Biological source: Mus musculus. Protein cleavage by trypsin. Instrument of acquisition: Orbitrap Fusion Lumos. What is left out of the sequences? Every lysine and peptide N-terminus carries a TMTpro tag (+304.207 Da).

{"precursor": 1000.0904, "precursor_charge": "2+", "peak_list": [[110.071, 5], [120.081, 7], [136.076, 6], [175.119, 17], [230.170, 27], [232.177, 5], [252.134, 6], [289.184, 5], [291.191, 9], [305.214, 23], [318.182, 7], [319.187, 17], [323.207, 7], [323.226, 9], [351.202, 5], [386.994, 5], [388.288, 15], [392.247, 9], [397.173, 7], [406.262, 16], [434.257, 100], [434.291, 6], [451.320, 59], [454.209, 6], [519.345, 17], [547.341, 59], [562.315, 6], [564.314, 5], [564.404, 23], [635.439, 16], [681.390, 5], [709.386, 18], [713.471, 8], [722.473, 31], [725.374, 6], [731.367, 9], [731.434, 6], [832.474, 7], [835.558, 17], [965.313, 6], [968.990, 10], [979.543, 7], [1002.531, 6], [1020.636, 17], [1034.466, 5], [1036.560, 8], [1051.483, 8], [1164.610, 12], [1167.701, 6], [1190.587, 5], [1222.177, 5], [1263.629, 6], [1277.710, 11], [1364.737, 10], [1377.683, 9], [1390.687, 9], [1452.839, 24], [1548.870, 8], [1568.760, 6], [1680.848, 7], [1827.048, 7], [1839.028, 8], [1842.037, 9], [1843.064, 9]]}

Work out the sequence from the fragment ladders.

Precursor m/z = 1000.0904, charge = 2+, neutral mass = 1998.166 Da.

y ions in order from the C-terminus, measured from water plus a proton (19.018):
y1 451.320: +432.302 = K(+304.21)
y2 564.404: +113.084 = L/I
y3 635.439: +71.035 = A
y4 722.473: +87.034 = S
y5 835.558: +113.085 = L/I
y7 1020.636: +185.078 = a gap that could be A + N, or G + Q
y8 1167.701: +147.065 = F
y(n) 1452.839: +285.138 = a gap that could be E + R, or V + W
Subtracting the last y ion from MH+: 546.33 = a gap that could be E + L/I, after taking off the terminal +304.21

b series | from N-terminus | start H+ (1.007):
b1 434.257: +433.250 = E with the terminal +304.21
b2 547.341: +113.084 = L/I
b(n) 832.474: +285.133 = a gap that could be E + R, or V + W
b(n) 979.543: +147.069 = F
b(n) 1036.560: +57.017 = G
b(n) 1277.710: +241.150 = a gap that could be L/I + Q
b(n) 1364.737: +87.027 = S
b(n) 1548.870: +184.133 = a gap that could be A + L/I
Beyond the last b ion, up to the whole peptide (MH+, less water): 432.29 = K(+304.21)

Given the precursor mass, the b ion at 1036.560 and the y ion at 835.558 break bonds that are 128.06 apart: Q

That gives EL<gap 285.133>FGQLSALK; these steps do not settle the rest. L = Leu or Ile.

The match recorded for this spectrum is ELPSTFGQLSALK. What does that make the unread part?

The gap of 285.133 is PST, calculated 285.132.
Whole peptide: calculated 1998.165 Da, measured 1998.166.

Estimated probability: 99%
Peak identities:
| m/z | ion |
|---|---|
| 120.081 | F immonium |
| 305.214 | cleaved tag |
| 406.262 | a1 |
| 434.257 | b1 |
| 434.291 | y1-NH3 |
| 451.320 | y1 |
| 519.345 | a2 |
| 547.341 | b2 |
| 564.404 | y2 |
| 635.439 | y3 |
| 722.473 | y4 |
| 832.474 | b5 |
| 835.558 | y5 |
| 979.543 | b6 |
| 1020.636 | y7 |
| 1036.560 | b7 |
| 1167.701 | y8 |
| 1277.710 | b9 |
| 1364.737 | b10 |
| 1452.839 | y11 |
| 1548.870 | b12 |